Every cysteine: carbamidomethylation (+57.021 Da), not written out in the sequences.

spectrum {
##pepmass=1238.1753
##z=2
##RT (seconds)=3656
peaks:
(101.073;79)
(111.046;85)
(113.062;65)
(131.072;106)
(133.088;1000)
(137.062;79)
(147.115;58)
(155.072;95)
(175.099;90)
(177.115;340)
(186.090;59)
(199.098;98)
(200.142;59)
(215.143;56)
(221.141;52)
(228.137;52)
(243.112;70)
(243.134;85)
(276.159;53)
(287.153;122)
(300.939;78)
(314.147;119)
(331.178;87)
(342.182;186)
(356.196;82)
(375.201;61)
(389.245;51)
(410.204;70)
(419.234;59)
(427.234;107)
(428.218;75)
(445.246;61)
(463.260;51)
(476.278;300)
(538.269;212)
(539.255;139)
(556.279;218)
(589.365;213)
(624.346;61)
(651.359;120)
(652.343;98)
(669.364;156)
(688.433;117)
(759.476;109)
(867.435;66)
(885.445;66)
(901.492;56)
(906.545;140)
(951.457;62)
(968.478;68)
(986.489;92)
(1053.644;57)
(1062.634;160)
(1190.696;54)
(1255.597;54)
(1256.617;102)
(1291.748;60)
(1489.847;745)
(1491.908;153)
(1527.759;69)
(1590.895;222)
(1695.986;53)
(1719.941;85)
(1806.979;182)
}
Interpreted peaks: 1489.85 is y14, 476.28 is y4, 1590.90 is y15, 556.28 is b5, 589.37 is y5, 538.27 is b5-H2O, 1806.98 is y17, 1062.63 is y10, 669.36 is b6, 906.55 is y8, 539.26 is b5-NH3, 651.36 is b6-H2O, 688.43 is y6, 759.48 is y7, 427.23 is int IANQ, 652.34 is b6-NH3, 986.49 is b9, 243.13 is b2, 1719.94 is y16, 356.20 is int NQL, 101.07 is Imm-Q, 428.22 is b4, 243.11 is int NQ, 410.20 is b4-H2O, 968.48 is b9-H2O, 867.44 is b8-H2O, 885.45 is b8, 1291.75 is y12, 186.09 is int AN, 147.12 is y1, 215.14 is a2, 1190.70 is y11, 276.16 is y2, 389.25 is y3
Best hit: EIANQLSETPTTQGVFAVISLEK (confidence 99%)
Modified residues: none
Formula: C109H179N27O38
Intensity explained: 55%
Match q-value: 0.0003
Neutral mass: 2474.336 Da
Order not shown by the fragments: E1-I2, A3-N4, P10-T11, G14-V15

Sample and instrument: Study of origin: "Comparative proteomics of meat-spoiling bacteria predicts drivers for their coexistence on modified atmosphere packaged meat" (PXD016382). Recorded for this sample: material: bacterial cells; medium: meat simulation medium; time: exponential growth phase. Proteolysis was carried out with trypsin. Which instrument and fragmentation? Q Exactive HF-X and HCD.